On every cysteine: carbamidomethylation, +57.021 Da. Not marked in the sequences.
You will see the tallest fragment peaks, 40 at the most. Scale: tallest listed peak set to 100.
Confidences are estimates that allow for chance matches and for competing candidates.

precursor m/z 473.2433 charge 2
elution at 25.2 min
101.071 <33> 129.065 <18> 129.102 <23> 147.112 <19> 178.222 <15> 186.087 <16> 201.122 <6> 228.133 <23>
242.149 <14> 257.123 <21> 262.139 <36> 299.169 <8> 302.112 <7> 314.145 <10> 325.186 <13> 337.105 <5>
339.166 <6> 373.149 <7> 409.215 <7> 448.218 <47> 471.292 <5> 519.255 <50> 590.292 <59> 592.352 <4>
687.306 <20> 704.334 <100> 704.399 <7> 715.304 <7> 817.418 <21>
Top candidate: GAINAAWDK, probability 99%
Calculated monoisotopic mass: 944.4716 Da
Backbone bonds with an ion: 7 of 8
Taxon: Mycolicibacterium smegmatis
Neutral mass: 944.472 Da
Residues the ladder does not order: G1-A2
Fragment matches:
704.334,y6+
590.292,y5+
519.255,y4+
448.218,y3+
262.139,y2+
101.071,a2+
129.102,y1-H2O+
228.133,int IN
257.123,int NAA
817.418,y7+
687.306,y6-NH3+
147.112,y1+
129.065,b2+
186.087,int NA
242.149,b3+
299.169,int AIN
373.149,int AWD
302.112,int WD
409.215,y7++
339.166,b4-NH3+

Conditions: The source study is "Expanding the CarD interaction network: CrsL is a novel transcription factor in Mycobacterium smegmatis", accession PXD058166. Taxonomy: Mycolicibacterium smegmatis. Peptides were generated by digestion with trypsin. Fragment spectra were generated by HCD and measured on Orbitrap Fusion Lumos.